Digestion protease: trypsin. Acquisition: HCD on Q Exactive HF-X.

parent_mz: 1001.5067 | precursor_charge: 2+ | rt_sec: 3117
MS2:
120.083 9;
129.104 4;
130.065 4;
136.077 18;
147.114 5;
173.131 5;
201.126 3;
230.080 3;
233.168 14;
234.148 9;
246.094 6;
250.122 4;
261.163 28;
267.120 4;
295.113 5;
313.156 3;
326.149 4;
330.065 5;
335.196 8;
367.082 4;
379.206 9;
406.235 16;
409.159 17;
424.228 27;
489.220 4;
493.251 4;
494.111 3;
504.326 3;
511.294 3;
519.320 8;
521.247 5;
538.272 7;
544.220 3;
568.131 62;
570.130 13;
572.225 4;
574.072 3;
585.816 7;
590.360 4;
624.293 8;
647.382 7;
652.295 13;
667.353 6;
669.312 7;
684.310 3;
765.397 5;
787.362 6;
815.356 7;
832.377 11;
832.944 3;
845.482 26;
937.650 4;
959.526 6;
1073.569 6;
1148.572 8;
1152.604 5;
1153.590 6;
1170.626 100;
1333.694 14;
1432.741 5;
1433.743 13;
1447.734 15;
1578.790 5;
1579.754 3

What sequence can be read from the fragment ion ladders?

The precursor appears at m/z 1001.5067 with charge 2+; its neutral mass is 2000.999 Da.

Start at 19.018 (water plus a proton) and follow the y series from the C-terminus:
y1 147.114: +128.096 = K
y2 234.148: +87.034 = S
y3 335.196: +101.048 = T
y4 406.235: +71.039 = A
y5 519.320: +113.085 = L/I
y6 590.360: +71.040 = A
y7 647.382: +57.022 = G
y9 845.482: +198.100 = a mass that would fit P + T
y10 959.526: +114.044 = N
y11 1073.569: +114.043 = N
y12 1170.626: +97.057 = P
y13 1333.694: +163.068 = Y
y14 1447.734: +114.040 = N
y15 1578.790: +131.056 = M
Going from the last y ion to the whole peptide (MH+): 423.22 = a gap that this step does not resolve

b series from the N-terminal end, starting value H+ (1.007):
b2 261.163: +260.156 = a mass that would fit F + L/I
b3 424.228: +163.065 = Y
b5 669.312: +245.084 = a mass that would fit M + N
b6 832.377: +163.065 = Y

Partial sequence: [gap 260.156]YMNYPNN[gap 198.100]GALATSK. L stands for leucine or isoleucine, which have the same mass.

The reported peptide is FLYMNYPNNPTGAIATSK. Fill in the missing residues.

260.156 = FL (calculated 260.152)
198.100 = PT (calculated 198.100)
Peptide mass: 2000.967 Da (calculated).

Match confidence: 99%
Fragment assignments:
147.114,y(1)
234.148,y(2)
335.196,y(3)
406.235,y(4)
519.320,y(5)
590.360,y(6)
647.382,y(7)
845.482,y(9)
959.526,y(10)
1073.569,y(11)
1170.626,y(12)
585.816,y(12)^2
1333.694,y(13)
667.353,y(13)^2
1447.734,y(14)
1578.790,y(15)
261.163,b(2)
424.228,b(3)
669.312,b(5)
832.377,b(6)
129.104,y(1)-H2O
1152.604,y(12)-H2O
1153.590,y(12)-NH3
815.356,b(6)-NH3
1579.754,b(14)-NH3
233.168,a(2)
246.094,int MN
267.120,int YM-CO
295.113,int YM
313.156,int NPT
326.149,int PNN
409.159,int YMN
511.294,int PTGAIA
572.225,int YMNY
120.083,immonium F
136.077,immonium Y